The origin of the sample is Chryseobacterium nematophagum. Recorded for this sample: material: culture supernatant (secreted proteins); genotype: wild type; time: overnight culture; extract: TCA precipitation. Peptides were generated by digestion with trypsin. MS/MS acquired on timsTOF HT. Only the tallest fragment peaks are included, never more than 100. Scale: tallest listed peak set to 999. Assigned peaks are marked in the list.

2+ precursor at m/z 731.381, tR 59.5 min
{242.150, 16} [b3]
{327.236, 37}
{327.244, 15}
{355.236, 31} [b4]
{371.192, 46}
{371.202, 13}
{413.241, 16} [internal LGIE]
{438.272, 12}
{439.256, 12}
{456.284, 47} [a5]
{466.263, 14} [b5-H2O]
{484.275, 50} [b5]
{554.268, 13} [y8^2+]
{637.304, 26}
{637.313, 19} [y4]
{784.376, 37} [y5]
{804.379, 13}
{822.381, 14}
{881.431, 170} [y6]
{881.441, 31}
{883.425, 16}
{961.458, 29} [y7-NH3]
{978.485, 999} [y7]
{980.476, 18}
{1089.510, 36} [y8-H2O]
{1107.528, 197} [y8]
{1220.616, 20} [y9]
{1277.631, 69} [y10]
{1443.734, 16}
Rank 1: ALGIEPPFFWER (prob. 99%)
Chemical formula: C72H100N16O17
Theoretical neutral mass: 1460.7452 Da
Intensity explained: 87%
Cleavages seen: 7 of 11
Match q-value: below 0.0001
Precursor neutral mass: 1460.747 Da
Order not fixed by the main ion series: A1-L2, F9-R12